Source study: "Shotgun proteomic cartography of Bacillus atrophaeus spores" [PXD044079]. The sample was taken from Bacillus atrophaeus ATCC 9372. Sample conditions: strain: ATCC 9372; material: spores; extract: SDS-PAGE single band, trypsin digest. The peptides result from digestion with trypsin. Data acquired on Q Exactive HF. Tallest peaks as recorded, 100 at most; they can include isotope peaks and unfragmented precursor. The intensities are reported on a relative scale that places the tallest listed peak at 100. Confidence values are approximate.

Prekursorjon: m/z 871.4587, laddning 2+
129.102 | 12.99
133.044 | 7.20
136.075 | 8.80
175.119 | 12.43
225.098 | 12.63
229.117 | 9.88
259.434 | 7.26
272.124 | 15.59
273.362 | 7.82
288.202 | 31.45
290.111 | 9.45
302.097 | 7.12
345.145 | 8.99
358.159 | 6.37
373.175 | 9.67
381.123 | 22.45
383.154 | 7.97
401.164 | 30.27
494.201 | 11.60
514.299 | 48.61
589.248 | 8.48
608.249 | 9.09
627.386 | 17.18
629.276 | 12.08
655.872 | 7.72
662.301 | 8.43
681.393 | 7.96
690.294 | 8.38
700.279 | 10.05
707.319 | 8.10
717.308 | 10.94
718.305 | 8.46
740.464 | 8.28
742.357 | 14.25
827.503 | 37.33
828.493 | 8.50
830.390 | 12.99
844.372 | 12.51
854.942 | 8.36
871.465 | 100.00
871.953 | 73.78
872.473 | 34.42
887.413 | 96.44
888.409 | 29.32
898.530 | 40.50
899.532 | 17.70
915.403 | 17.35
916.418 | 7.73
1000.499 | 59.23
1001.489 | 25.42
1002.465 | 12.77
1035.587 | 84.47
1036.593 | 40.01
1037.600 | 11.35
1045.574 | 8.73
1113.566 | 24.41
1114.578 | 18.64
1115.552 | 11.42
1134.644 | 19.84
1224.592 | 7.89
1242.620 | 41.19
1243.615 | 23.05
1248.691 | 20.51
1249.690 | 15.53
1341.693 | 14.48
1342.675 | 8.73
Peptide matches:
1. YGC(+57.02)INVHASLLPELR, 99%
Modifications: carbamidomethylation on C3
Chemical formula: C77H124N22O22S
Monoisotopic mass: 1740.8981 Da
Share of listed intensity explained: 49%
Protein match: Methionyl-tRNA formyltransferase (fmt, A0ABM5LW81)
Taxon: Bacillus atrophaeus
Observed mass: 1740.903 Da
Order not fixed by the main ion series: Y1-C3, P12-E13
Labelled peaks:
- imm C(cam), 133.044
- imm Y, 136.075
- y1, 175.119
- y2, 288.202
- b3, 381.123
- b4, 494.201
- y4, 514.299
- b5, 608.249
- y5, 627.386
- y12++, 681.393
- b6-NH3, 690.294
- b6, 707.319
- y6, 740.464
- y7, 827.503
- b7, 844.372
- a8, 887.413
- a8 isotope, 888.409
- y8, 898.530
- y8 isotope, 899.532
- b8, 915.403
- b9, 1002.465
- y9, 1035.587
- y9 isotope, 1036.593
- y9 2nd isotope, 1037.600
- b10, 1115.552
- y10, 1134.644
- y11, 1248.691
- y11 isotope, 1249.690